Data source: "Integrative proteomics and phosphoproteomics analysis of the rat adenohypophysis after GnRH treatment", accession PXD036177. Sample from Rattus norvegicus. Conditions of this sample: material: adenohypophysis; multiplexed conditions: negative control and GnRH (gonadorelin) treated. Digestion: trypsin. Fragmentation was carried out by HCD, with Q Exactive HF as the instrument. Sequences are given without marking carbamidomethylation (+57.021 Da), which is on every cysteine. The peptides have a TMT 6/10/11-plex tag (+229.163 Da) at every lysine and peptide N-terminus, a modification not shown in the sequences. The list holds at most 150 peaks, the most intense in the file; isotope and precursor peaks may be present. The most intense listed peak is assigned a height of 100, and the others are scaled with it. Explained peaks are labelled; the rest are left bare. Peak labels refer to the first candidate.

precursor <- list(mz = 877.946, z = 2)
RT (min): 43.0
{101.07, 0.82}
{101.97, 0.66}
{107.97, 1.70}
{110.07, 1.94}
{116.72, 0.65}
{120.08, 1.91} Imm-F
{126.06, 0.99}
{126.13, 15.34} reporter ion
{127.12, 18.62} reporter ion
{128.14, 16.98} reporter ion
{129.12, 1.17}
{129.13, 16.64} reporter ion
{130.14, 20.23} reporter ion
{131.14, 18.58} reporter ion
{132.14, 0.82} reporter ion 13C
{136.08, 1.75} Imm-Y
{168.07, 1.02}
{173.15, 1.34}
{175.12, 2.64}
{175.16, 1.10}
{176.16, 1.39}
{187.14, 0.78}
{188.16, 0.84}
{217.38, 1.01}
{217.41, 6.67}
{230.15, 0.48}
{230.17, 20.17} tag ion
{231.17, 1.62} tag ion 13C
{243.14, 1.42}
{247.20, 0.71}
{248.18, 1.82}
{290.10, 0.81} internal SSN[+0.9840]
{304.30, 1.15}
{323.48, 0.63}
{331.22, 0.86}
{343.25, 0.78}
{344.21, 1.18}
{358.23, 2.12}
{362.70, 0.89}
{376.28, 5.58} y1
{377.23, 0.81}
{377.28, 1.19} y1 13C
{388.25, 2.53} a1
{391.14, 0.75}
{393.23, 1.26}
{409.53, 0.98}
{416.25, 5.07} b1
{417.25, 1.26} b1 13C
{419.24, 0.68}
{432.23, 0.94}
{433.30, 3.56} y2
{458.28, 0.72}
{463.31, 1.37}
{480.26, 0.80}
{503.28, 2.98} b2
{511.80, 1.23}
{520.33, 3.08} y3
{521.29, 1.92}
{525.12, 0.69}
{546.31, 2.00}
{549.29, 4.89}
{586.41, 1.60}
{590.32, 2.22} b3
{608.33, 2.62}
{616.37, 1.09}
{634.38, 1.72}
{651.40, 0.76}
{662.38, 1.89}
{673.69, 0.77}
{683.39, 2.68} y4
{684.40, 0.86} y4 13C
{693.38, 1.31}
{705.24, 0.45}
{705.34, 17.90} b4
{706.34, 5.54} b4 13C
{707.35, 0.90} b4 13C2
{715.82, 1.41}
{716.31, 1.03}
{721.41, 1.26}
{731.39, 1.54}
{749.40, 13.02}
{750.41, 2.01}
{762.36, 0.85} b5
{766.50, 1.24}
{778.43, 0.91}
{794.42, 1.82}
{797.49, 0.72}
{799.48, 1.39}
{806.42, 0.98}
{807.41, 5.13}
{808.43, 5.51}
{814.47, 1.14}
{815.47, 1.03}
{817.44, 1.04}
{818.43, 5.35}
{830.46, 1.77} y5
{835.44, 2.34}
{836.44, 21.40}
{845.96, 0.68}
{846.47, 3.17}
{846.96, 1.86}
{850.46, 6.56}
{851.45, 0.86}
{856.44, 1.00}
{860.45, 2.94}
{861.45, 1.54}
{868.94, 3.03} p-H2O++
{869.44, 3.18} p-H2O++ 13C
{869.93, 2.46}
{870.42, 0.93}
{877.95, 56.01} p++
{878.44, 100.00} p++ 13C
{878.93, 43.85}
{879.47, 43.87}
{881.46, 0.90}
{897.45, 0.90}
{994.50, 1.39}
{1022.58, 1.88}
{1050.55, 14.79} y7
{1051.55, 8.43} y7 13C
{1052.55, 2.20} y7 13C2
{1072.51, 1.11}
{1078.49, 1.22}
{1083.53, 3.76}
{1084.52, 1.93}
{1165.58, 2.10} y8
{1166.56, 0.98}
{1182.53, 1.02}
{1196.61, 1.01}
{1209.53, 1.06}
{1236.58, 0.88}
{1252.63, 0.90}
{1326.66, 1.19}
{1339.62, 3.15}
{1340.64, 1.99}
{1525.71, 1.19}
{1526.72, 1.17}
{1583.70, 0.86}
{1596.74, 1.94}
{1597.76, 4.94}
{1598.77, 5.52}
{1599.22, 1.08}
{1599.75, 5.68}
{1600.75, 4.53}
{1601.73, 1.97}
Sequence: WSSN[+0.9840]GYFYSGK (99%)
Molecular formula: C77[13C]8H117N15[15N]2O23 | Theoretical neutral mass: 1753.8717 Da | Intensity explained: 56% | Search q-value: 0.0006